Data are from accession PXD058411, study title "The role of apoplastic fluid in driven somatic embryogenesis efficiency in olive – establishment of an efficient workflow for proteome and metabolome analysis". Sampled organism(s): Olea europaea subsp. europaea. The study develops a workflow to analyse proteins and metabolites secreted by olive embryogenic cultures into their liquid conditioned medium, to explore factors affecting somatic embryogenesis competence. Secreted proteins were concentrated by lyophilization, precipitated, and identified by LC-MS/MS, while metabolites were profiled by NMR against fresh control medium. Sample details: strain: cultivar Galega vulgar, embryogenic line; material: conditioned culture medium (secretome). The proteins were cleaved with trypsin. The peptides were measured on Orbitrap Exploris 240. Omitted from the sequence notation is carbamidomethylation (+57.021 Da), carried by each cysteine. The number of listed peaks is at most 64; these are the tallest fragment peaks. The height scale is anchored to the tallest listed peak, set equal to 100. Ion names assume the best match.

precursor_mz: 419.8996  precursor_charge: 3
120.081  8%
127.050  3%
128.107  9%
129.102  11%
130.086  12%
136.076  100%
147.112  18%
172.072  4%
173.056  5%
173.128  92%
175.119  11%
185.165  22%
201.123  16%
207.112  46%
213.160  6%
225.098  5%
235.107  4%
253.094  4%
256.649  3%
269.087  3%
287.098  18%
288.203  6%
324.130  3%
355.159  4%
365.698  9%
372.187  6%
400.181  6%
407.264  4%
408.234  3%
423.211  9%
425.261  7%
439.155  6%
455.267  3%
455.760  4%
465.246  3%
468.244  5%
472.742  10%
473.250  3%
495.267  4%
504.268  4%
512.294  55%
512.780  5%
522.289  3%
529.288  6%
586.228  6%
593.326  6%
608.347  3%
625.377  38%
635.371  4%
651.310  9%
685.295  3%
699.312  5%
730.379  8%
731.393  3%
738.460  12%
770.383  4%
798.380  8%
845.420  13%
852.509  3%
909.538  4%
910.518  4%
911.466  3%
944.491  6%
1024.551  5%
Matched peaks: y1 = 147.112, y3 = 407.264, y4 = 522.289, y5 = 593.326, y6 = 730.379, y6 2+ = 365.698, y7 = 845.420, y7 2+ = 423.211, y8 = 944.491, y8 2+ = 472.742, y9 2+ = 529.288, b2 = 201.123, y1-H2O = 129.102, y1-NH3 = 130.086, a2 = 173.128, int DHA = 324.130, int DHAD = 439.155, int LVDH = 465.246, immonium F = 120.081
Possible identities:
1) TVLVDHADFLK	0.99
PTMs: none | Formula: C58H92N14O17 | Precursor mass error: +0.4 ppm | Cleavages seen: 8 of 10 | Protein: Lactoylglutathione lyase (OLEA9_A017015, A0A8S0QBM2) | Position in protein: 277-287 | Precursor neutral mass: 1256.677 Da